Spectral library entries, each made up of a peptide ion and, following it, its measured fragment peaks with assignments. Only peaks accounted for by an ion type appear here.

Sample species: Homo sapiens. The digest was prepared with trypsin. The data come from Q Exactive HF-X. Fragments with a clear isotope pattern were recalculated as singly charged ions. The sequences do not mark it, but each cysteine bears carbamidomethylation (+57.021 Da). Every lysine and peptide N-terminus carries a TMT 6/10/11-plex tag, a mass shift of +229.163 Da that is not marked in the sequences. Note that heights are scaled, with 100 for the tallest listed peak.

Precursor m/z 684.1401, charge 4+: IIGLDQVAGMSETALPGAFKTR
101.07 10 imm(Q)
102.06 3 imm(E)
104.05 10 imm(M)
120.08 13 imm(F)
143.12 3 internal IG-CO
171.11 4 internal IG
173.09 4 internal TA
175.12 10 y1+
217.08 6 internal SE
228.14 4 internal QV
229.12 3 internal LD
230.17 33 tag ion
244.09 10 internal DQ
286.14 6 internal GLD
300.12 5 internal SET-H2O
315.26 6 a1+
318.13 5 internal SET
343.26 18 b1+
399.23 3 internal IGLD
456.34 15 b2+
513.36 26 b3+
598.45 4 a4+
626.45 32 b4+
741.47 39 b5+
841.54 6 a6+
869.53 52 b6+
908.55 5 y6+
968.60 10 b7+
988.58 10 y7-NH3+
1005.61 100 y7+
1039.64 4 b8+
1096.66 5 b9+
1118.69 18 y8+
1189.73 14 y9+
1290.78 18 y10+
1419.82 7 y11+
1506.85 17 y12+
1694.92 13 y14+
1765.95 8 y15+
ID confidence: almost certain, 99%

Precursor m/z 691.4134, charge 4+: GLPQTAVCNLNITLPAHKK
101.07 5 imm(Q)
110.07 11 imm(H)
133.04 10 imm(C(cam))
183.15 6 internal LP-CO
187.14 3 internal IT-CO
200.14 7 internal NL-CO
211.14 3 internal LP
215.14 3 internal IT
226.12 5 internal PQ
228.14 11 internal NL
230.17 37 tag ion
260.11 3 internal VC
275.08 12 internal CN
287.19 5 b1+
372.28 7 a2+
376.28 29 y1+
388.17 5 internal CNL
400.28 40 b2+
597.39 5 a4+
625.39 25 b4+
663.42 3 internal PAHK
708.43 44 b5-H2O+
726.44 25 b5+
733.54 8 y2+
769.48 3 a6+
779.46 28 b6-H2O+
797.47 28 b6+
870.60 14 y3+
896.54 15 b7+
941.63 6 y4+
1038.69 100 y5+
1151.77 17 y6+
1170.62 3 b9+
1252.82 27 y7+
1283.70 6 b10+
1365.90 11 y8+
1479.95 12 y9+
ID confidence: almost certain, 99%

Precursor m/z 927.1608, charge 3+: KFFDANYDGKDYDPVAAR
112.09 1 imm(R-NH3)
158.09 3 y1-NH3+
169.13 2 internal PV-CO
175.12 17 y1+
197.13 3 internal PV
229.13 2 y2-NH3+
230.17 22 tag ion
246.16 2 y2+
268.17 5 internal PVA
300.17 4 y3-NH3+
317.19 2 y3+
339.20 2 internal PVAA
496.29 4 y5-NH3+
513.32 100 y5+
530.32 2 internal DGK
559.43 3 a1+
587.43 8 b1+
734.50 3 b2+
791.41 6 y7+
853.57 2 a3+
881.57 2 b3+
996.59 20 b4+
1067.63 2 b5+
1181.68 5 b6+
1320.71 16 y10+
1459.77 11 b8+
1783.89 5 y14+
1874.05 1 b10+
1989.07 9 b11+
2152.14 2 b12+
2250.15 4 b13-NH3+
2267.17 32 b13+
2364.22 2 b14+
2463.29 1 b15+
2779.47 26 parent+
ID confidence: almost certain, 99%

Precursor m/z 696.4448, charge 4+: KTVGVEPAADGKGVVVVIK
141.10 4 internal PA-CO
169.10 5 internal PA
230.17 55 tag ion
355.16 5 internal PAAD
376.28 35 y1+
489.36 25 y2+
559.43 7 a1+
571.38 3 internal GKGV
587.43 9 b1+
588.43 23 y3+
660.48 10 a2+
687.50 18 y4+
688.48 15 b2+
759.55 20 a3+
769.44 3 internal PAADGK
786.57 15 y5+
787.55 16 b3+
844.57 39 b4+
915.64 33 a5+
942.66 4 y7+
943.64 32 b5+
1044.68 23 a6+
1072.68 76 b6+
1169.73 11 b7+
1240.77 12 b8+
1311.81 4 b9+
1356.94 38 y9+
1426.83 17 b10+
1471.97 7 y10+
1543.00 7 y11+
1614.04 6 y12+
1711.09 35 y13+
1840.13 5 y14+
1841.11 5 b12+
1898.13 15 b13+
1969.21 12 a14+
1996.22 9 y16+
1997.20 18 b14+
2096.27 25 b15+
2195.34 18 b16+
2294.41 8 b17+
2782.77 100 parent+
ID confidence: almost certain, 99%

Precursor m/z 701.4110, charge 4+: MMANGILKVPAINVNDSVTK
141.10 7 internal PA-CO
169.10 19 internal PA
186.12 9 internal NV-CO
201.12 3 internal VT
214.12 6 internal NV
228.13 4 internal IN
230.08 6 internal ND
230.17 61 tag ion
268.17 2 internal VPA
282.18 6 internal PAI
299.10 6 internal NDS-H2O
317.11 2 internal NDS
333.22 3 a1+
361.21 11 b1+
376.28 35 y1+
396.23 12 internal PAIN
457.33 4 internal KV
471.35 8 internal LK
477.32 94 y2+
492.25 10 b2+
495.29 6 internal PAINV
563.29 10 b3+
570.42 6 internal LKV
576.39 19 y3+
625.43 2 internal KVPA
663.43 20 y4+
677.33 10 b4+
734.35 33 b5+
778.45 7 y5+
819.44 3 a6+
847.44 13 b6+
875.47 2 y6-NH3+
892.49 12 y6+
960.52 5 b7+
1289.79 12 a8+
1299.77 7 b8-H2O+
1300.76 4 b8-NH3+
1317.78 100 b8+
1388.86 18 a9+
1399.82 6 b9-NH3+
1416.85 82 b9+
1556.95 10 a11+
1584.94 34 b11+
1670.03 6 a12+
1698.03 11 b12+
1812.07 29 b13+
ID confidence: almost certain, 99%